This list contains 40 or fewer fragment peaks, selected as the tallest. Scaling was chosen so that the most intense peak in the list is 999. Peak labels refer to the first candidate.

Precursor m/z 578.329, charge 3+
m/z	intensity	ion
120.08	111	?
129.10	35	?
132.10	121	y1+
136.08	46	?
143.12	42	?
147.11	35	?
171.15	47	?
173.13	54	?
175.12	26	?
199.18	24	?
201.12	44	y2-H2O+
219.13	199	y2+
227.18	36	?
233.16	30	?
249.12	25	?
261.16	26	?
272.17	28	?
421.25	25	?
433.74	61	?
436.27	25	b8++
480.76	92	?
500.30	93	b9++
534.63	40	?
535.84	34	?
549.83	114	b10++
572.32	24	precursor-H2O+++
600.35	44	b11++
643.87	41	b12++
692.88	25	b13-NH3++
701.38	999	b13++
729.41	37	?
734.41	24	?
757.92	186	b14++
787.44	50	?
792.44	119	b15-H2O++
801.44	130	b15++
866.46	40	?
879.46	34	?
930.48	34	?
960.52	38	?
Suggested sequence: RRPPGPPLQVTSDLSL (confidence 0.99)
Modifications: none
Formula: C76H129N23O23
Calculated mass: 1731.9632 Da
From protein: Isoform 2 of Formin-like protein 1 (FMNL1, O95466-2)
Precursor neutral mass: 1731.965 Da
Stretches of unproven order: R1-L8

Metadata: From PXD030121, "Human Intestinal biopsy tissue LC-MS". Species of origin: Homo sapiens. Sample details: material: colon biopsy tissue; clinical group: severe ulcerative colitis; treatment: none (no infliximab history). Digestion: trypsin. Fragment spectra were generated by HCD and measured on Orbitrap Exploris 480.